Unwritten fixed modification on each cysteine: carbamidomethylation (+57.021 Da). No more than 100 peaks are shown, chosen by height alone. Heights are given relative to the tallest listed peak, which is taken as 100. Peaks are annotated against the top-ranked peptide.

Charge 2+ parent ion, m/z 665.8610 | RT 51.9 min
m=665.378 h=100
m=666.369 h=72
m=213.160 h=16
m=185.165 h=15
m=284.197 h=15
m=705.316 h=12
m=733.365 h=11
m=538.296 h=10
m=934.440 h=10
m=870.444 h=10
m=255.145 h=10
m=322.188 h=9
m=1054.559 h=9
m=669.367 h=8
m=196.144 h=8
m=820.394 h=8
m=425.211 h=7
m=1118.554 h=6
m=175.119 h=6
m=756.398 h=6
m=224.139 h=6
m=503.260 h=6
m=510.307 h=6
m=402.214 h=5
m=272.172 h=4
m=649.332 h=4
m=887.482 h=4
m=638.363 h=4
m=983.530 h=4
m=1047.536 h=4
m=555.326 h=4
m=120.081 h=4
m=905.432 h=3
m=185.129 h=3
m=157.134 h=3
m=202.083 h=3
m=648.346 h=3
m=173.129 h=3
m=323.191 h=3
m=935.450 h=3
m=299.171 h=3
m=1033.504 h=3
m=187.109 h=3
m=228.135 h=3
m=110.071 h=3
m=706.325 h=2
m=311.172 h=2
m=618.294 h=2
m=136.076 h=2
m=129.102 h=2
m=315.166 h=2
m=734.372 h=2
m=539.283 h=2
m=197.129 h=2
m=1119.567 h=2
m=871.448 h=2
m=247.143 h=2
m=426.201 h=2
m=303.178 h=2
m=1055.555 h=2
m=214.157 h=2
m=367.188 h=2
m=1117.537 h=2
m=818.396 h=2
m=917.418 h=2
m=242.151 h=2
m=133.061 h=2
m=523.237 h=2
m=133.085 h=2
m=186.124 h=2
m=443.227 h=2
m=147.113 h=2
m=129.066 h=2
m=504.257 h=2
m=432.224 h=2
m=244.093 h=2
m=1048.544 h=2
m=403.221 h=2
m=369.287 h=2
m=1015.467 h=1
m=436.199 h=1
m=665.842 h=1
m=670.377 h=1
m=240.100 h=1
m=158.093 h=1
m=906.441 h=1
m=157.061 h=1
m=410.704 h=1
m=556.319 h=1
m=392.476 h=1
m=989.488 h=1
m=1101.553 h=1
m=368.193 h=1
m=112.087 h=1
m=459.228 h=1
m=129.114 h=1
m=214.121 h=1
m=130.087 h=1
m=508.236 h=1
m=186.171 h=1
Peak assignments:
mz,ion
112.087,R-NH3 immonium
129.114,R immonium
158.093,y1-NH3
175.119,y1
185.165,a2
202.083,internal SGG
213.160,b2
284.197,b3
299.171,internal ALN
315.166,internal LNS
367.188,y7²⁺
410.704,y8²⁺
436.199,y4
459.228,y5-CH4SO
523.237,y5
618.294,y6-H2O
669.367,y7-CH4SO
670.377,y7-CH4SO 13C
733.365,y7
734.372,y7 13C
756.398,y8-CH4SO
820.394,y8
870.444,y9-CH4SO
871.448,y9-CH4SO 13C
917.418,y9-NH3
934.440,y9
935.450,y9 13C
983.530,y10-CH4SO
1047.536,y10
1048.544,y10 13C
1054.559,y11-CH4SO
1055.555,y11-CH4SO 13C
1101.553,y11-NH3
1118.554,y11
Putative peptide: LVALNSPLSGGM(ox)R
Posterior probability: 98%
Molecular formula: C56H99N17O18S
Calculated monoisotopic mass: 1329.7075 Da
Mass error: -0.0 ppm
Matched intensity: 31%
Bonds covered: 8 of 12
Protein's organism: Homo sapiens
Observed mass: 1329.707 Da
Termini: one end was not made by the enzyme

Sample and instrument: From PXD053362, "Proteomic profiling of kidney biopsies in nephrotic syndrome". Organism: Homo sapiens. The sample: material: laser-microdissected kidney biopsy tissue (FFPE); clinical group: idiopathic nephrotic syndrome. The proteins underwent trypsin digestion. Instrument: Orbitrap Exploris 480; fragmentation: HCD.